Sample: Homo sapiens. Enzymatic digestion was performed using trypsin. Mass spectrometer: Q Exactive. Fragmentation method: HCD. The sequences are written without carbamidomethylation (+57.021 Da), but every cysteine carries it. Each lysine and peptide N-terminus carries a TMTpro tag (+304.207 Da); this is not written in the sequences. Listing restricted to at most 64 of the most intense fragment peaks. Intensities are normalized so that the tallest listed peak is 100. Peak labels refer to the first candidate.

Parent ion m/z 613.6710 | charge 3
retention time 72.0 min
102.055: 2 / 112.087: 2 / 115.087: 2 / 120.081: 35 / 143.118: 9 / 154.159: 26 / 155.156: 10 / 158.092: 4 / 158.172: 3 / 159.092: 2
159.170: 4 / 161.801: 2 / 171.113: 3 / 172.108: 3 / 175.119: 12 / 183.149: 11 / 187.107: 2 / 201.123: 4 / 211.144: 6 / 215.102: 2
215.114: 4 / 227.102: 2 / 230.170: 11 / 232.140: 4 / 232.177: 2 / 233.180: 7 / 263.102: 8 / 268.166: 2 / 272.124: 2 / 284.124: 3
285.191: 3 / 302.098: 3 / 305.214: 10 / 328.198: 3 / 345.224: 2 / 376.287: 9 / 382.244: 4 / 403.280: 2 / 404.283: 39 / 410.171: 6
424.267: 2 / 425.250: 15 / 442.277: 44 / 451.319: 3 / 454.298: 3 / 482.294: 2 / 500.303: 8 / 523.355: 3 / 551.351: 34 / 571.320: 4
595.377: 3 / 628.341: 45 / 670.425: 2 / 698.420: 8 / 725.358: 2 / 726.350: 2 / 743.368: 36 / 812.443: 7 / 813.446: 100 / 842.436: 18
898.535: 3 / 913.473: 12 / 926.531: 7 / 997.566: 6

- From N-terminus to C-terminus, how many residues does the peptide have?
  Its length is 14 residues.

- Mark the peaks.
  102.06 immonium E | 112.09 immonium R-17 | 120.08 immonium F | 143.12 internal AV-28 | 158.09 y1-17 | 171.11 internal AV | 175.12 y1 | 183.15 internal PL-28 | 187.11 internal VD-28 | 211.14 internal PL | 215.10 internal VD | 215.11 y2-17 | 227.10 internal EP | 232.14 y2 | 263.10 internal FD | 268.17 internal PLG | 272.12 internal VDG | 284.12 internal GEP | 302.10 internal DGE | 305.21 tag ion | 328.20 y3-17 | 345.22 y3 | 376.29 a1 | 404.28 b1 | 410.17 internal FFD | 424.27 y4-18 | 425.25 y4-17 | 442.28 y4 | 523.36 a2 | 551.35 b2 | 571.32 y5 | 628.34 y6 | 670.43 a3 | 698.42 b3 | 725.36 y7-18 | 743.37 y7 | 813.45 b4 | 842.44 y8 | 898.54 a5 | 913.47 y9 | 926.53 b5 | 997.57 b6

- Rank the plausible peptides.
  1. VFFDIAVDGEPLGR 99%

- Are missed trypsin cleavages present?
  Zero missed sites.

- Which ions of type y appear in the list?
  y1, y2, y3, y4, y5, y6, y7, y8 and y9.

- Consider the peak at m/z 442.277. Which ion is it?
  mz=442.277; ion=y4; description=the last 4 residues (PLGR), charge 1+

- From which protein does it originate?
  Peptidyl-prolyl cis-trans isomerase A (PPIA, P62937), residues 6 to 19.